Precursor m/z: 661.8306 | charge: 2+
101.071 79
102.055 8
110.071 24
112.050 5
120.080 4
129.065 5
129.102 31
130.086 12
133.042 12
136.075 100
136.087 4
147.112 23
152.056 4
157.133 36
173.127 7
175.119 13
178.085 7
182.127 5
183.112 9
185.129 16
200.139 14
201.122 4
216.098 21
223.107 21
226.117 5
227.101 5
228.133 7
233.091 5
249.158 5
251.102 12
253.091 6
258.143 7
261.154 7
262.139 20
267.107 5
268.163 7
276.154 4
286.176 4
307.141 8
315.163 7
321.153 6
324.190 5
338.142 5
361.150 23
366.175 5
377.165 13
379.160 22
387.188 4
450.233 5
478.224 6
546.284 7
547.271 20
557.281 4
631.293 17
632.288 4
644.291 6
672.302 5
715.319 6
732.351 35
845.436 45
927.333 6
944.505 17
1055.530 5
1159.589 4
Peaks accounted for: 147.112 (y_1); 262.139 (y_2); 377.165 (y_3); 547.271 (y_5); 732.351 (y_7); 845.436 (y_8); 944.505 (y_9); 1159.589 (y_11); 251.102 (b_2); 379.160 (b_3); 478.224 (b_4); 129.102 (y_1-H2O); 130.086 (y_1-NH3); 644.291 (y_6-NH3); 715.319 (y_7-NH3); 1055.530 (y_10-NH3); 233.091 (b_2-H2O); 361.150 (b_3-H2O); 223.107 (a_2); 450.233 (a_4); 157.133 (internal LA-CO); 185.129 (internal LA); 200.139 (internal QV-CO); 216.098 (internal SQ); 228.133 (internal QV); 315.163 (internal SQV); 101.071 (imm Q); 136.075 (imm Y)
Suggested sequence: YSQVLANGLDN[Deamidated]K [firm]
Modifications: deamidation on N11 | Monoisotopic mass: 1321.6514 Da | Error: -3.6 ppm | Share of listed intensity explained: 71% | Bonds covered: 9 of 11 | Observed mass: 1321.647 Da | Order taken from the database: A6-N7, G8-L9

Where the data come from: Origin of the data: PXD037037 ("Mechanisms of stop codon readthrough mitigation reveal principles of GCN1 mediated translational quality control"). Species in the dataset: Caenorhabditis elegans and Homo sapiens. Digestion was done with trypsin. Recorded with HCD fragmentation (instrument: Q Exactive HF).